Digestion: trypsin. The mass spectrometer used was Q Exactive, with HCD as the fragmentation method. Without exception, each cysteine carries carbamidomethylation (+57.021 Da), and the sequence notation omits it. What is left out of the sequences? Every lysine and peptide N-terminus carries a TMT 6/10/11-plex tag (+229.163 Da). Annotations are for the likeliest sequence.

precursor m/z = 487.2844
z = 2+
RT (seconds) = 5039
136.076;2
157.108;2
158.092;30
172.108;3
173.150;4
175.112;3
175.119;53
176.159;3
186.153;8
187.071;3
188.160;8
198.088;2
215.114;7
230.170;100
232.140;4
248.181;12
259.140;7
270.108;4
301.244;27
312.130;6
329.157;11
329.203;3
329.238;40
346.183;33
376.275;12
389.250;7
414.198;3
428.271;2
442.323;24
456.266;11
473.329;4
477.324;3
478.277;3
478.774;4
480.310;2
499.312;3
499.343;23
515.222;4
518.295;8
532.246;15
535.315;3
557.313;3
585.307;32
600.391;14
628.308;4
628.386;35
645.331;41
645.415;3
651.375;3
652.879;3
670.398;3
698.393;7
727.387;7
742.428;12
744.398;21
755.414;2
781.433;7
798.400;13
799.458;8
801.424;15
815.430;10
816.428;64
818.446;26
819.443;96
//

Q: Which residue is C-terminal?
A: Arginine (R).

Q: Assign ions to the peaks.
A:
157.108: y1-H2O
158.092: y1-NH3
175.119: y1
187.071: internal GE
215.114: y2-NH3
230.170: tag ion
232.140: y2
301.244: a1
329.157: y3-NH3
329.238: b1
346.183: y3
414.198: internal LGEN
442.323: b2
478.277: precursor-H2O++
478.774: precursor-NH3++
499.343: b3
515.222: y5-NH3
532.246: y5
600.391: a4
628.308: y6-NH3
628.386: b4
645.331: y6
742.428: b5
781.433: b6-H2O
799.458: b6

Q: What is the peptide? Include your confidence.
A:
  VLGENGR, high